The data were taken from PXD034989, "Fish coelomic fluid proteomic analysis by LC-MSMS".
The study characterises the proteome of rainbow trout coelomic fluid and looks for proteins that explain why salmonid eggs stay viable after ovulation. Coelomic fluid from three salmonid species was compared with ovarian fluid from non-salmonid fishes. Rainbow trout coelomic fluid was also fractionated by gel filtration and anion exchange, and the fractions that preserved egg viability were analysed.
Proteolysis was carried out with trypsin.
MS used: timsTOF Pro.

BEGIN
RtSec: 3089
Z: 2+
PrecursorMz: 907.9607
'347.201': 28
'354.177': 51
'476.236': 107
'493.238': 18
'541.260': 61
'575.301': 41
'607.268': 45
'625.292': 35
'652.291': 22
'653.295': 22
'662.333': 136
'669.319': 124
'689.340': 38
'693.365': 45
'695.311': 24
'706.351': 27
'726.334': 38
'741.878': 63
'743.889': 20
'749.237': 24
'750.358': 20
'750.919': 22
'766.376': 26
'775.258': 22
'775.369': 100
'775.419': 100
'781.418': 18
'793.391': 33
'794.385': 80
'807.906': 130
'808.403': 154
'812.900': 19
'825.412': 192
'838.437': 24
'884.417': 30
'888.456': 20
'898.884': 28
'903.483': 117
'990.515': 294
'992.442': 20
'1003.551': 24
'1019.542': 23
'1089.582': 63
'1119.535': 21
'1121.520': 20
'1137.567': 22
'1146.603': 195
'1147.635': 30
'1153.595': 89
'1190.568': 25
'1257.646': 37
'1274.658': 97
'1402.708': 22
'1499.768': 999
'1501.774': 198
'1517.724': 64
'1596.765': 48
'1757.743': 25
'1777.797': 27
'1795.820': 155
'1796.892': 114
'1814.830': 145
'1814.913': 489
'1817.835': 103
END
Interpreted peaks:
y4: 476.236
y5: 575.301
y6: 662.333
y7: 775.419
y8: 903.483
y9: 990.515
y10: 1089.582
y11: 1146.603
y12: 1274.658
y13: 1402.708
y14: 1499.768
y15^2: 807.906
b5: 541.260
b6: 669.319
b7: 726.334
b8: 825.412
b11: 1153.595
y12-NH3: 1257.646
y14-NH3^2: 741.878
y15-H2O: 1596.765
b6-NH3: 652.291
precursor: 1814.913
internal-PQQ: 354.177
y15^2 iso1: 808.403
Matches:
  SLDPQQGVSQISVEEAK (99%)
Modified residues: none
Precursor error: +0.6 ppm
Matched intensity: 67%
Backbone bonds with an ion: 12 of 16
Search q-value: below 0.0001
Order not shown by the fragments: S1-L2, E14-K17